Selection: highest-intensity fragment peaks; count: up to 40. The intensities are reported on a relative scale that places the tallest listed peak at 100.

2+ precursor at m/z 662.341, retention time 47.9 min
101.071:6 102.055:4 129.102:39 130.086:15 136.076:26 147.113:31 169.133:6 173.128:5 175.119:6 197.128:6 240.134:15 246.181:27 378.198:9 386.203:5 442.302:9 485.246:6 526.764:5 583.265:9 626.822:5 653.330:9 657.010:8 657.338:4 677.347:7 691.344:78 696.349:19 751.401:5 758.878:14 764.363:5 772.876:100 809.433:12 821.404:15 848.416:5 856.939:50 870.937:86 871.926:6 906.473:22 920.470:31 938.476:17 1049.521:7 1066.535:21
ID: EKQEILMNYR - 99%
PTMs: none
Explained intensity: 24%
Backbone bonds with an ion: 6 of 9
Measured neutral mass: 1322.667 Da
Peaks accounted for: Imm-Q = 101.071; a(1) = 102.055; Imm-Y = 136.076; y(1) = 175.119; b(2)-H2O = 240.134; b(3) = 386.203; y(4) = 583.265; prec-H2O^2 = 653.330; y(5) = 696.349; y(6) = 809.433; y(7)-H2O = 920.470; y(7) = 938.476; y(8) = 1066.535

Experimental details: Digestion was done with trypsin. These are HCD spectra acquired on Orbitrap Exploris 480.